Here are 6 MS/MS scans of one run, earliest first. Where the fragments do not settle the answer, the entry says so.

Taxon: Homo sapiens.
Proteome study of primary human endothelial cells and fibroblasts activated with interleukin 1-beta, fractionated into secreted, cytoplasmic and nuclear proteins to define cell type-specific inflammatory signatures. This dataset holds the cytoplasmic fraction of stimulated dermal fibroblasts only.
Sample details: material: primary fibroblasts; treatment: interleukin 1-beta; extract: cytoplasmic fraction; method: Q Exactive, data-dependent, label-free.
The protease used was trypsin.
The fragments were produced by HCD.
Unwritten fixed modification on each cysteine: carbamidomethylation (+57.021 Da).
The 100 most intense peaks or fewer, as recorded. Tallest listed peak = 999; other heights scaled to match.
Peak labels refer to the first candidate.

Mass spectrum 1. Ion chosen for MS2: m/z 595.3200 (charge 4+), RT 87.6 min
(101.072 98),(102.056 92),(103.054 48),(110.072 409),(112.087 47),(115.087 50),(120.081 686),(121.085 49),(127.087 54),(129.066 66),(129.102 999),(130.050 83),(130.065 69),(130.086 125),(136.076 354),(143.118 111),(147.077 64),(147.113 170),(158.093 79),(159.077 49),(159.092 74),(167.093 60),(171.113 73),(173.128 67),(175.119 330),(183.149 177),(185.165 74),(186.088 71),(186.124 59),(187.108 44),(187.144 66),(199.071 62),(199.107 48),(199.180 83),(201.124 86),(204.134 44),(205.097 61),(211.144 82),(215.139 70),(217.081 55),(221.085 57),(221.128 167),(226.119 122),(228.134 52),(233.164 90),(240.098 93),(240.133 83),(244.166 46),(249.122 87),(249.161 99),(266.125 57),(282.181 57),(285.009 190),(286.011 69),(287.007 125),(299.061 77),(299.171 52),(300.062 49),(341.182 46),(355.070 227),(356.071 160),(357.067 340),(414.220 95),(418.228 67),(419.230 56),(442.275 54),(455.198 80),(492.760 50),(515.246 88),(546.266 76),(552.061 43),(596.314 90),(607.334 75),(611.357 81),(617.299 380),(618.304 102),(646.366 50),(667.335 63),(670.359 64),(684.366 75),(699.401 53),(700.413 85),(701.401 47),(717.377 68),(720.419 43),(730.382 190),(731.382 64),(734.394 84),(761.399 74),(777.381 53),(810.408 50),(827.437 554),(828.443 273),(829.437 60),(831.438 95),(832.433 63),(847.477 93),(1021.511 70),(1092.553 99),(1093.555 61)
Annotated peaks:
mz,ion
101.072,imm(Q)
102.056,imm(E)
110.072,imm(H)
112.087,imm(R-NH3)
120.081,b2-H2O++
158.093,y1-NH3
175.119,y1
228.134,int. VAG
240.133,b2-NH3
266.125,int. AGH
282.181,int. PLA
299.171,int. QGL
341.182,y9+++
414.220,y7++
546.266,y4
617.299,y5
618.304,y5 iso1
667.335,b6-NH3
684.366,b6
730.382,y6
731.382,y6 iso1
810.408,y7-NH3
827.437,y7
828.443,y7 iso1
831.438,b7
1021.511,y9
1092.553,y10
1093.555,y10 iso1
Ranking:
1. KQGLEQFIN[Deamidated]KVAGHPLAQNER (confidence 90%)
2. KQGLEQFINKVAGHPLAQNER isolated at M+1 (confidence 5%)
Stretches of unproven order: K1-Q6, I8-V11, G13-H14, Q18-E20

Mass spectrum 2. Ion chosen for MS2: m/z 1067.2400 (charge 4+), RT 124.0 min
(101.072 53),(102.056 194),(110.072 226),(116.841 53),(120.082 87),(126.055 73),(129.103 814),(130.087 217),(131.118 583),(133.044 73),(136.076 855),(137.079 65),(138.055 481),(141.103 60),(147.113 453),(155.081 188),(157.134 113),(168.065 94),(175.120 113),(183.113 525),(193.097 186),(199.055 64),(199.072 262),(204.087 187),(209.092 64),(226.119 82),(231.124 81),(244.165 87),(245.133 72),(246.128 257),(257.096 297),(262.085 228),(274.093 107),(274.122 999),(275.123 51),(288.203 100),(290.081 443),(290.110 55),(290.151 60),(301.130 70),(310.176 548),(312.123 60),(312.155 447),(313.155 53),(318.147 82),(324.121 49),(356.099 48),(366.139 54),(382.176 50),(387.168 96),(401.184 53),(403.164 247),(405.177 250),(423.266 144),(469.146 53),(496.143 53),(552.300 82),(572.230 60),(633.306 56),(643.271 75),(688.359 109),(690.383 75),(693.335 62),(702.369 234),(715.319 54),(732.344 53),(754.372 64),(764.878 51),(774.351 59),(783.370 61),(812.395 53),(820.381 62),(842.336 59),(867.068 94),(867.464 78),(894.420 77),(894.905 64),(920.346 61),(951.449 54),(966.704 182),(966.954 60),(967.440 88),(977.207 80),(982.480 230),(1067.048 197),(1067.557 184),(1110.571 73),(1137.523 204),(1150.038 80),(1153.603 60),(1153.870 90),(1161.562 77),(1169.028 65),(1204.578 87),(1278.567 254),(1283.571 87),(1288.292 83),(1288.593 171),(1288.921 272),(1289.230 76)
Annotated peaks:
mz,ion
101.072,imm(Q)
102.056,imm(E)
110.072,imm(H)
129.103,y1-H2O
130.087,y1-NH3
133.044,imm(C(cam))
136.076,imm(Y)
137.079,imm(Y) iso1
147.113,y1
246.128,a2
274.122,b2
275.123,b2 iso1
310.176,y2
318.147,int. PGY
403.164,b3
405.177,int. PGYS
423.266,y3
552.300,y4
754.372,y6
867.068,y22+++
867.464,y7
894.420,b15-NH3++
966.704,y33++++
966.954,y33++++ iso1
982.480,y8
1110.571,y9
1150.038,y20++
1153.870,y29+++
1278.567,b11-H2O
1288.593,y33+++
1288.921,y33+++ iso1
Ranking:
1. ICEPGYSPTYKQDKHYGYN[Deamidated]SYSVSNSEKDIMAEIYK (confidence 40%)
2. ICEPGYSPTYKQDKHYGYNSYSVSN[Deamidated]SEKDIMAEIYK (confidence 20%)
3. ICEPGYSPTYKQDKHYGYNSYSVSNSEKDIMAEIYK isolated at M+1 (confidence 15%)
4. ICEPGYSPTYKQ[Deamidated]DKHYGYNSYSVSNSEKDIMAEIYK (confidence 15%)

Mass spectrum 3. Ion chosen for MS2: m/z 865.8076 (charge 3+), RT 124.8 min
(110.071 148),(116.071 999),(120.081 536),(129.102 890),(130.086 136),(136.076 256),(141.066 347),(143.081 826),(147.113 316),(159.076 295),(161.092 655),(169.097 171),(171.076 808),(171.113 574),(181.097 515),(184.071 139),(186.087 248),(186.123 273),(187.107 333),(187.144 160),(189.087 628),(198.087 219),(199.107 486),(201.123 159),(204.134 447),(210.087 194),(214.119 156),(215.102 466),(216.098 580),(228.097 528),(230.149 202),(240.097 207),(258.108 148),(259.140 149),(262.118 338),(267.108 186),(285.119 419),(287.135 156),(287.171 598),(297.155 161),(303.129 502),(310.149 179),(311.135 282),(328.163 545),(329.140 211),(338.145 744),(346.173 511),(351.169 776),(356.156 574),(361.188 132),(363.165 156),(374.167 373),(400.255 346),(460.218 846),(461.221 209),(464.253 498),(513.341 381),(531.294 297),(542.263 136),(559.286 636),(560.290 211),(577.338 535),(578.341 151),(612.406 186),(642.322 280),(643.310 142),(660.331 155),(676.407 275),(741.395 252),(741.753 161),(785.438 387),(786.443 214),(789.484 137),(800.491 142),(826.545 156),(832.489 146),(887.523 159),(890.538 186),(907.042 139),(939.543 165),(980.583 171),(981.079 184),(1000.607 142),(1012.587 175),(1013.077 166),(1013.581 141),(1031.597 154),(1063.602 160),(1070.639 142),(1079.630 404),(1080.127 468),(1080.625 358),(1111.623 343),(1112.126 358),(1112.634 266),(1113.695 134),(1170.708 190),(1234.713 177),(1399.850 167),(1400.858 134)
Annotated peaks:
mz,ion
120.081,imm(F)
129.102,y1-H2O
130.086,y1-NH3
147.113,y1
161.092,a2
171.076,b2-H2O
186.087,int. GGA
186.123,y2-H2O
187.107,y2-NH3
189.087,b2
198.087,int. TGG-H2O
204.134,y2
216.098,int. TGG
228.097,b3-H2O
285.119,b4-H2O
287.135,int. TGGA
287.171,y3-CH4SO
303.129,b4
346.173,a5
351.169,y3
356.156,b5-H2O
361.188,int. FNV
363.165,int. TFN
374.167,b5
400.255,y4-CH4SO
460.218,int. PTFN
461.221,int. PTFN iso1
464.253,y4
513.341,y5-CH4SO
559.286,int. PTFNV
560.290,int. PTFNV iso1
577.338,y5
578.341,y5 iso1
612.406,y6-CH4SO
660.331,int. PTFNVT
676.407,y6
789.484,y7
800.491,y15-CH4SO++
832.489,y15++
890.538,y8
1079.630,y20-CH4SO++
1080.127,y20-CH4SO++ iso1
1080.625,y20-CH4SO++ iso2
1111.623,y20++
1112.126,y20++ iso1
1112.634,y20++ iso2
1170.708,y11-CH4SO
1234.713,y11
1399.850,y13-CH4SO
1400.858,y13-CH4SO iso1
Ranking:
1. STGGAPTFNVTVTKTDKTLVLLM[Oxidation]GK (confidence 99%)
Stretches of unproven order: S1-T2, P6-V10, T11-K14, T15-K17

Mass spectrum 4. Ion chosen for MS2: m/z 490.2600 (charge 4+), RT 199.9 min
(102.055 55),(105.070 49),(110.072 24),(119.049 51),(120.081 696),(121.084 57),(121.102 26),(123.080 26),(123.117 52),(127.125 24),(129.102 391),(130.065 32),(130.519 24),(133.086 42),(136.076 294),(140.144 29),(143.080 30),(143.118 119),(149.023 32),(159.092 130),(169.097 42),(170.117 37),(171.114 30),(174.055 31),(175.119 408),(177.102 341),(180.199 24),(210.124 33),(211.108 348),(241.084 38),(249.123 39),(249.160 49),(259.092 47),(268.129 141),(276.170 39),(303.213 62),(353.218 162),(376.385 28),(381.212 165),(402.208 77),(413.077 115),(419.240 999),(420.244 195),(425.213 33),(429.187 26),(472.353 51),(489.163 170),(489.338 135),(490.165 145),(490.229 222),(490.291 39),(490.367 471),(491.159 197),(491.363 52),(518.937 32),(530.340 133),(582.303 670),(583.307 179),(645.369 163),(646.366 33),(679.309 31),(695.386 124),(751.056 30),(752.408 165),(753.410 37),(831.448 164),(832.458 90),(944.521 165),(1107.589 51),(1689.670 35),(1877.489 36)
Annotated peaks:
mz,ion
102.055,imm(E)
120.081,imm(F)
121.084,imm(F) iso1
136.076,imm(Y)
143.118,a2
159.092,imm(W)
171.114,b2
175.119,y1
303.213,y2
530.340,y4
645.369,y5
646.366,y5 iso1
831.448,y6
832.458,y6 iso1
944.521,y7
1107.589,y8
Ranking:
1. LGFEEFKYLWN[Deamidated]NIKR (confidence 98%)
Stretches of unproven order: L1-G2, F3-K7, N12-I13

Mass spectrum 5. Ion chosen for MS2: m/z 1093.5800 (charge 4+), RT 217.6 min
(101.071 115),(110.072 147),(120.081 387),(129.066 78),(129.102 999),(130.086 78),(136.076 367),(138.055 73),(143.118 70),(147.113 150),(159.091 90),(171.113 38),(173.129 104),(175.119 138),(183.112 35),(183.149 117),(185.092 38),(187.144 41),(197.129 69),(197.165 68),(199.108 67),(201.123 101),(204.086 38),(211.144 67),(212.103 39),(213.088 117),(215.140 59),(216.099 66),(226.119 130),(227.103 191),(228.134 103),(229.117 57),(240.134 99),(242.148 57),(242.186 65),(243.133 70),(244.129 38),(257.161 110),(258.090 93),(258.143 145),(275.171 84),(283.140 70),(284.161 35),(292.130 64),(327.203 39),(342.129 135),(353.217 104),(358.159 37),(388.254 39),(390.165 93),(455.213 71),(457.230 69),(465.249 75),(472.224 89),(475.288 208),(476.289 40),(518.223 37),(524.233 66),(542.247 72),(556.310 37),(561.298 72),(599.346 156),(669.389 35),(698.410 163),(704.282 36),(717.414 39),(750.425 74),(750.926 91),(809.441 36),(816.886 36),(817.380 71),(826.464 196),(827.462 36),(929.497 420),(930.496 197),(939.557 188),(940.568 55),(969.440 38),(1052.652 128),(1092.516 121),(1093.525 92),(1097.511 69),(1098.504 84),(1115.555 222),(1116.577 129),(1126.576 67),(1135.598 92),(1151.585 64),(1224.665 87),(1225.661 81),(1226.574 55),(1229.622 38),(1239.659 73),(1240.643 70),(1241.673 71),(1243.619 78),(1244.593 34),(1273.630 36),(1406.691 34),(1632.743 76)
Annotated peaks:
mz,ion
101.071,imm(Q)
120.081,imm(F)
129.102,y1-H2O
130.086,y1-NH3
136.076,imm(Y)
147.113,y1
242.186,b2
257.161,y2-H2O
258.143,y2-NH3
275.171,y2
327.203,int. VVQ
342.129,int. EPD
353.217,b3-H2O
358.159,int. EEV
388.254,y3
390.165,int. PEY
455.213,int. DLPE
457.230,int. EEVV
465.249,y8++
472.224,int. PCTL
475.288,y4
476.289,y4 iso1
518.223,int. PEYQ
542.247,int. PDEIS
599.346,b5
698.410,b6
717.414,y6
750.425,b13++
750.926,b13++ iso1
809.441,b7-NH3
816.886,y14++
826.464,b7
827.462,b7 iso1
929.497,y8
930.496,y8 iso1
939.557,b8
940.568,b8 iso1
1052.652,b9
1115.555,y10
1224.665,b11
1225.661,b11 iso1
1226.574,y11-NH3
1243.619,y11
1406.691,y12
1632.743,y14
Ranking:
1. KLEEVVQILGDKFPCTLVAQKIDLPEYQGEPDEISIQK isolated at M+1 (confidence 85%)
2. KLEEVVQILGDKFPCTLVAQ[Deamidated]KIDLPEYQGEPDEISIQK (confidence 5%)
Stretches of unproven order: K1-L2, E3-V5, G10-D11, K12-F13, P14-L24, P25-E26, G29-E30, P31-D32, E33-I34

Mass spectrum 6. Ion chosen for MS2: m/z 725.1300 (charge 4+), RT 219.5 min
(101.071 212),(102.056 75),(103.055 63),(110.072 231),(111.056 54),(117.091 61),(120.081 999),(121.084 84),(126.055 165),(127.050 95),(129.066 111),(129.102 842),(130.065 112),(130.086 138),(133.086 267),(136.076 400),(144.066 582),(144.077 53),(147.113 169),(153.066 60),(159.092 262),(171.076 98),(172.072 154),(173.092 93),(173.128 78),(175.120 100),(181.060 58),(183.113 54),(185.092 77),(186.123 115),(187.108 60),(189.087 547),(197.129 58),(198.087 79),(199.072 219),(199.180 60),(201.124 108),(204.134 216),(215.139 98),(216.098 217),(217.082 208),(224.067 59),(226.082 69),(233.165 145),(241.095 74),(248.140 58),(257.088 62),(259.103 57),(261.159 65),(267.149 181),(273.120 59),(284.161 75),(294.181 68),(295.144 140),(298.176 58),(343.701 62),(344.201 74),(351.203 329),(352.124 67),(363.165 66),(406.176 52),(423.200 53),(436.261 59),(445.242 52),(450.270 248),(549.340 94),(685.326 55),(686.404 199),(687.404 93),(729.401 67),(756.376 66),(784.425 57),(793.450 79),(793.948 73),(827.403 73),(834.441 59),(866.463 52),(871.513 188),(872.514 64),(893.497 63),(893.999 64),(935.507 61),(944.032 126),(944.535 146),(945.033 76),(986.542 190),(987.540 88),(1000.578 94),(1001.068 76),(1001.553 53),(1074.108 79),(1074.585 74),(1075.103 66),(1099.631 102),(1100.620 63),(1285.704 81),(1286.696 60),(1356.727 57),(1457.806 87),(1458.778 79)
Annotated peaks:
mz,ion
101.071,imm(Q)
110.072,imm(H)
120.081,imm(F)
121.084,imm(F) iso1
129.102,y1-H2O
130.086,y1-NH3
144.077,int. NG-CO
147.113,y1
159.092,imm(W)
172.072,int. NG
173.092,int. TA
173.128,int. TV-CO
183.113,int. TV-H2O
186.123,y2-H2O
187.108,y2-NH3
189.087,a2
197.129,int. IT-H2O
198.087,int. TN-H2O
199.072,b2-H2O
201.124,int. TV
204.134,y2
215.139,int. IT
216.098,int. TN
217.082,b2
233.165,int. FI-CO
241.095,int. NGS-H2O
259.103,int. NGS
261.159,int. FI
267.149,int. FF-CO
273.120,int. TNG
295.144,int. FF
343.701,y6++
344.201,y6++ iso1
351.203,y3
363.165,int. SQF
423.200,int. QFF
436.261,y8++
450.270,y4
549.340,y5
686.404,y6
687.404,y6 iso1
729.401,y13++
784.425,y14-H2O++
793.450,y14++
793.948,y14++ iso1
871.513,y8
872.514,y8 iso1
893.497,y16++
893.999,y16++ iso1
935.507,y17-NH3++
944.032,y17++
944.535,y17++ iso1
945.033,y17++ iso2
986.542,y9
987.540,y9 iso1
1000.578,y18++
1074.108,y19++
1099.631,y10
1285.704,y11
1356.727,y12
1457.806,y13
Ranking:
1. DTNGSQFFITTVKTAWLDGKHVVFGK isolated at M+1 (confidence 80%)
2. DTN[Deamidated]GSQFFITTVKTAWLDGKHVVFGK (confidence 5%)